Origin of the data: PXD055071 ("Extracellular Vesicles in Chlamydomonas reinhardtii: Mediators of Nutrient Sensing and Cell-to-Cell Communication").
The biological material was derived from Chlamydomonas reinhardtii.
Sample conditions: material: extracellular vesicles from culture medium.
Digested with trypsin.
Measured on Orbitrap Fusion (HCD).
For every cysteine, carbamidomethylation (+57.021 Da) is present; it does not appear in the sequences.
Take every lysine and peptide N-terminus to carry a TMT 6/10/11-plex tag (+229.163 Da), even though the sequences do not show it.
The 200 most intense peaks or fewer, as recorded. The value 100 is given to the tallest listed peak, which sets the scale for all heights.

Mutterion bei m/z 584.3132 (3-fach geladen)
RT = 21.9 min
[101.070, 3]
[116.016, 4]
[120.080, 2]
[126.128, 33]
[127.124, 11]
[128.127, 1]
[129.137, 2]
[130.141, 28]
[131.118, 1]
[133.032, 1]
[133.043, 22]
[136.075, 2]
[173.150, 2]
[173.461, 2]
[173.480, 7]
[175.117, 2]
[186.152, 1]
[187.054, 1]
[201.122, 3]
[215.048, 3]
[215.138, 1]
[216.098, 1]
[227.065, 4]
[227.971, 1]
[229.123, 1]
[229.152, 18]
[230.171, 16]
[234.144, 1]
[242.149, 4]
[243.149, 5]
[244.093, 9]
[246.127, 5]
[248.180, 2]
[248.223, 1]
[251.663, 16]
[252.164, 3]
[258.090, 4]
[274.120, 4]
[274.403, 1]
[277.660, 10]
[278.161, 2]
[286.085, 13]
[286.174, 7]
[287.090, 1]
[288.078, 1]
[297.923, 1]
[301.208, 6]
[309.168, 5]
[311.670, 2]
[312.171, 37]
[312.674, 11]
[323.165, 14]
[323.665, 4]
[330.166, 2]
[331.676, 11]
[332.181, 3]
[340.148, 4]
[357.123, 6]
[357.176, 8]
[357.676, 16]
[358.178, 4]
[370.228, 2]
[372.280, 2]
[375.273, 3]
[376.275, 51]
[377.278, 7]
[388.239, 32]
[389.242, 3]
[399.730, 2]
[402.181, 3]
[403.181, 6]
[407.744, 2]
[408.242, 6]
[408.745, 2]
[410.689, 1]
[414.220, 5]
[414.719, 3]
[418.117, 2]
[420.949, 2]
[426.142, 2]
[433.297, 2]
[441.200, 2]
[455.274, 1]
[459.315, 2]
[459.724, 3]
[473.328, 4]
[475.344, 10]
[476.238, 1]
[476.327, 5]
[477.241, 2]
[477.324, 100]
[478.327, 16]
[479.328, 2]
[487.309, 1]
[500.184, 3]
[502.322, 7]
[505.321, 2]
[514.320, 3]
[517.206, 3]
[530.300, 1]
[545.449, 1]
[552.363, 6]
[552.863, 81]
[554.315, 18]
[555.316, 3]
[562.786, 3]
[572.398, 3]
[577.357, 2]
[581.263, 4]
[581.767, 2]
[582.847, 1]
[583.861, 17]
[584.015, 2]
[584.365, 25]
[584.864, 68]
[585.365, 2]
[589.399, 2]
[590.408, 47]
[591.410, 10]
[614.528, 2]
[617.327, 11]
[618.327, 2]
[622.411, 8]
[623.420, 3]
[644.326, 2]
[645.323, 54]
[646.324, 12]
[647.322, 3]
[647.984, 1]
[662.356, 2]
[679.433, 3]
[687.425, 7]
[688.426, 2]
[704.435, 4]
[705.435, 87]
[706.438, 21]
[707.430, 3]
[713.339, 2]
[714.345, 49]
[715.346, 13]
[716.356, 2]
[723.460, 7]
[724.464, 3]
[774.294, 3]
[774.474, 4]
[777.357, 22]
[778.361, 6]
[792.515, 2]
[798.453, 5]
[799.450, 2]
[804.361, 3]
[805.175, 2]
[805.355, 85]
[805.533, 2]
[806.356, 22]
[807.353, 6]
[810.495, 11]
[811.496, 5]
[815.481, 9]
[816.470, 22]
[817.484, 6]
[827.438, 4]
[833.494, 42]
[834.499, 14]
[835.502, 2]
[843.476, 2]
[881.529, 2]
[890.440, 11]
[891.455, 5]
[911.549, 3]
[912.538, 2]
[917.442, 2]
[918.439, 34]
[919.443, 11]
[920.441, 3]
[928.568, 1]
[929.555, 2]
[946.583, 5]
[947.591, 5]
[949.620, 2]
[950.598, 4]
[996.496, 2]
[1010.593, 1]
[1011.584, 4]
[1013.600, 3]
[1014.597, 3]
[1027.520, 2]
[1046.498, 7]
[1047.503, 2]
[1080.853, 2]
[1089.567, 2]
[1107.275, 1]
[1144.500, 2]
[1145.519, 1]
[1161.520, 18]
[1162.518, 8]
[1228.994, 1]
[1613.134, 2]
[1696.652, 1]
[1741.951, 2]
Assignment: ASPCCLQDLTK (confident)
PTMs: only the fixed ones; Molecular formula: C68[13C]8H129N17[15N]2O23S2; Monoisotopic mass: 1749.9159 Da; Precursor mass error: +1.1 ppm; Explained intensity: 57%; Bonds covered: 9 of 10; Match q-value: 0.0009; From protein: Pherophorin domain-containing protein (CHLRE_02g095095v5, A0A2K3E1Q2); Location: 873-883; Organism: Chlamydomonas reinhardtii; Order not shown by the fragments: P3-C4
Fragment assignments: 101.070: imm(Q) | 126.128: tag reporter | 127.124: tag reporter | 128.127: tag reporter | 129.137: tag reporter | 130.141: tag reporter | 133.043: imm(C(cam)) | 215.138: internal-LT | 216.098: internal-QD-CO | 230.171: intact tag | 242.149: internal-LQ | 244.093: internal-QD | 246.127: internal-CL-CO | 258.090: internal-PC | 274.120: internal-CL | 301.208: b1 | 330.166: internal-DLT | 357.176: internal-LQD | 358.178: internal-LQD M+1 | 370.228: b2-H2O | 376.275: y1 | 377.278: y1 M+1 | 388.239: b2 | 389.242: b2 M+1 | 402.181: internal-CLQ | 408.242: y5-H2O 2+ | 408.745: y5-H2O 2+ M+1 | 459.315: y2-H2O | 477.324: y2 | 478.327: y2 M+1 | 479.328: y2 M+2 | 517.206: internal-CLQD | 572.398: y3-H2O | 590.408: y3 | 591.410: y3 M+1 | 617.327: a4 | 618.327: a4 M+1 | 645.323: b4 | 646.324: b4 M+1 | 647.322: b4 M+2 | 687.425: y4-H2O | 688.426: y4-H2O M+1 | 705.435: y4 | 706.438: y4 M+1 | 774.294: internal-PCCLQD | 777.357: a5 | 778.361: a5 M+1 | 805.355: b5 | 806.356: b5 M+1 | 807.353: b5 M+2 | 815.481: y5-H2O | 816.470: y5-NH3 | 833.494: y5 | 834.499: y5 M+1 | 835.502: y5 M+2 | 890.440: a6 | 918.439: b6 | 919.443: b6 M+1 | 920.441: b6 M+2 | 928.568: y6-H2O | 929.555: y6-NH3 | 946.583: y6 | 947.591: y6 M+1 | 1046.498: b7 | 1047.503: b7 M+1 | 1144.500: b8-NH3 | 1161.520: b8 | 1162.518: b8 M+1